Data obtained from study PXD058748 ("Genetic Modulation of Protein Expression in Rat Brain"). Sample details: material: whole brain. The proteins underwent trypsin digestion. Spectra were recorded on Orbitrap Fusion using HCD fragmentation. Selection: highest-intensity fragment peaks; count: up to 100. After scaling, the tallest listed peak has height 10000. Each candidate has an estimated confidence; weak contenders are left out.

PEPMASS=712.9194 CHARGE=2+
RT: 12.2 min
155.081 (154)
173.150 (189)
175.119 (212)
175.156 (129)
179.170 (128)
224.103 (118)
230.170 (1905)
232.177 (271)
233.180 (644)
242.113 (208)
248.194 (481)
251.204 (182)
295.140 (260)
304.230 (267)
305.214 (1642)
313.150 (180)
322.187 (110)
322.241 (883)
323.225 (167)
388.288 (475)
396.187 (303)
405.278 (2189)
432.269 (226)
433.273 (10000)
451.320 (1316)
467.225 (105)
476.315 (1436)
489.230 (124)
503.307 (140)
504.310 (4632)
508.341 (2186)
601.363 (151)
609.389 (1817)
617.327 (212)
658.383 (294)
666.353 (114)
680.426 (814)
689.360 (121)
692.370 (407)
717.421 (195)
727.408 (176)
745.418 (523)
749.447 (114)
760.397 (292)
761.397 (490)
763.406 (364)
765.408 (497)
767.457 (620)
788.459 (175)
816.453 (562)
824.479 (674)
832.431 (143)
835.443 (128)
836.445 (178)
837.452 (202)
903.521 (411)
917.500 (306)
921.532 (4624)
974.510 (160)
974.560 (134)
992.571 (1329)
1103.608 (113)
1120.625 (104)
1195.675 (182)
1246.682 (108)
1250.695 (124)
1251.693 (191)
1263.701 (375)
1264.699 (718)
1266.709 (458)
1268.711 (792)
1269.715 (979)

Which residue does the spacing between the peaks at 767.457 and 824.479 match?
The residue mass of glycine (G) is 57.021, which matches the gap of 57.022.

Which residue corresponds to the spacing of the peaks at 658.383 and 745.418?
gap=87.035; residue=serine (S); residue mass=87.032

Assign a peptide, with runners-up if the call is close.
[+304.2071]-QAPGSATGK[+304.2071]
Probability correct: 99%

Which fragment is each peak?
- internal PG, 155.081
- internal PGS-H2O, 224.103
- internal PGS, 242.113
- tag ion, 305.214
- internal APGS, 313.150
- a1, 405.278
- b1, 433.273
- y1, 451.320
- a2, 476.315
- b2, 504.310
- y2, 508.341
- b3, 601.363
- y3, 609.389
- b4, 658.383
- y4, 680.426
- a5, 717.421
- b5-H2O, 727.408
- b5, 745.418
- y5-H2O, 749.447
- y5, 767.457
- a6, 788.459
- b6, 816.453
- y6, 824.479
- y7-H2O, 903.521
- b7, 917.500
- y7, 921.532
- y8-H2O, 974.560
- y8, 992.571